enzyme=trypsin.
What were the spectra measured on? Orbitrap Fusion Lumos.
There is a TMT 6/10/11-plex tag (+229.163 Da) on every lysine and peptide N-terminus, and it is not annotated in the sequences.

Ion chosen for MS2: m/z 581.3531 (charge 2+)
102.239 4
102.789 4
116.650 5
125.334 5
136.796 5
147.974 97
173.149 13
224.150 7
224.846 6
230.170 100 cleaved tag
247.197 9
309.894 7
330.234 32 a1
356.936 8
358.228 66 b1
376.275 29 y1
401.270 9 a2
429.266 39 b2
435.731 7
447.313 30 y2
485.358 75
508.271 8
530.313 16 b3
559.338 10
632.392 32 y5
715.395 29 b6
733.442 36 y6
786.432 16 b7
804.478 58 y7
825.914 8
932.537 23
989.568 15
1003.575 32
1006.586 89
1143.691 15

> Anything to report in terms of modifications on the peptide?
The answer is no.

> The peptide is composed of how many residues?
8 amino acid residues.

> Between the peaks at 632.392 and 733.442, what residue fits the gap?
A gap of 101.050 fits threonine (T), residue mass 101.048.

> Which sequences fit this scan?
QATGGAAK (prob. 99%)

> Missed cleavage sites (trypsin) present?
Count: 0.

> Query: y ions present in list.
y1, y2, y5, y6 and y7.

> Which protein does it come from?
Spartin (SPART, A0A8C0S5V0), residues 564 to 571.

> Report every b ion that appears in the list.
b1, b2, b3, b6 and b7.